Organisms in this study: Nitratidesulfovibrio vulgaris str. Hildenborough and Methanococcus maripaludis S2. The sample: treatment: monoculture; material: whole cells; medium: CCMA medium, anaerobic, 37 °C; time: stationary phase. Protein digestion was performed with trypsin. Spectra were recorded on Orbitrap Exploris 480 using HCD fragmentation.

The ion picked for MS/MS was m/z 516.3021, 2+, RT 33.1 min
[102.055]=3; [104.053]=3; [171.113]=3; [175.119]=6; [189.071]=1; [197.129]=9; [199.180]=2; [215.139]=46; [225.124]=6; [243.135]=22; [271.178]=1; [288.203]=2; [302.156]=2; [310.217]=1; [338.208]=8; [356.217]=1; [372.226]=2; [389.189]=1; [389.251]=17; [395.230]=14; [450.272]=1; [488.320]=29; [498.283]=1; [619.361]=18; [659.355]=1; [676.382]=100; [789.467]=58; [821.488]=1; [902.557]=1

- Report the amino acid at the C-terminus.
  Residue: arginine (R).

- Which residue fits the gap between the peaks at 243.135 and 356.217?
  Observed difference: 113.082. Matching residue: leucine or isoleucine (L/I). Residue mass: 113.084.

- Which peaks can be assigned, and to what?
  175.12 y1
288.20 y2
389.25 y3
488.32 y4
619.36 y5
676.38 y6
789.47 y7
902.56 y8
243.14 b2
356.22 b3
271.18 y2-NH3
372.23 y3-NH3
659.36 y6-NH3
225.12 b2-H2O
338.21 b3-H2O
102.06 a1
215.14 a2
171.11 internal LG
189.07 internal GM
302.16 internal LGM
389.19 internal GMVT
104.05 imm. M

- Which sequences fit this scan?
  ELLGMVTLR, 0.99

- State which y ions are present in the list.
  y1, y2, y3, y4, y5, y6, y7 and y8.

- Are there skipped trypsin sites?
  No missed cleavages.